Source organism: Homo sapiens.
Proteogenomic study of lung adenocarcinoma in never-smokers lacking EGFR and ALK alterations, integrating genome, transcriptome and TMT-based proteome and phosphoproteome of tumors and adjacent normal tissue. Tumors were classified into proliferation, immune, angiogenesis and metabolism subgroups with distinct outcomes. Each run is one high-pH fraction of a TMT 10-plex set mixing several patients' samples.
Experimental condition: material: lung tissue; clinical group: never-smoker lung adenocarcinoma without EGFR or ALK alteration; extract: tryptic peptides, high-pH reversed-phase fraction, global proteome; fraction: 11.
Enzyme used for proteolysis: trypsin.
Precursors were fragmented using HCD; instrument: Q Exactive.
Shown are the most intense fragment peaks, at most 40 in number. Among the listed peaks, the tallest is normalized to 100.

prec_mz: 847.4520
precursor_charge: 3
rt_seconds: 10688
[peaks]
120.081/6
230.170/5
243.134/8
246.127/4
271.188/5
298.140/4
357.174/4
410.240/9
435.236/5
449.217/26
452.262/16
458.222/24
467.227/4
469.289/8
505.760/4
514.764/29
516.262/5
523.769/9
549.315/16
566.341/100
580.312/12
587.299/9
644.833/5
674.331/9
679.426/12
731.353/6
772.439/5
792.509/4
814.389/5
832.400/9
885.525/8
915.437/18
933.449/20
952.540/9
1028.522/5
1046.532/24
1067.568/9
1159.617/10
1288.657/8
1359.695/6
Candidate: [TMT6plex]-DGNASGTTLLEALDC[Carbamidomethyl]ILPPTRP
Posterior probability: 90%
Backbone bonds with an ion: 10 of 21; Observed mass: 2539.334 Da; Peptide ends: one end was not made by the enzyme; Stretches of unproven order: D1-N3, L13-P22
Explained peaks: b9 at 1046.532, b8 at 933.449, b8-H2O at 915.437, y4-H2O at 452.262, y5-H2O at 549.315, b10 at 1159.617, b7 at 832.400, b4 at 587.299, b5 at 674.331, b11 at 1288.657, b6 at 731.353, b12 at 1359.695, b9-H2O at 1028.522, intact tag at 230.170, b3 at 516.262, b7-H2O at 814.389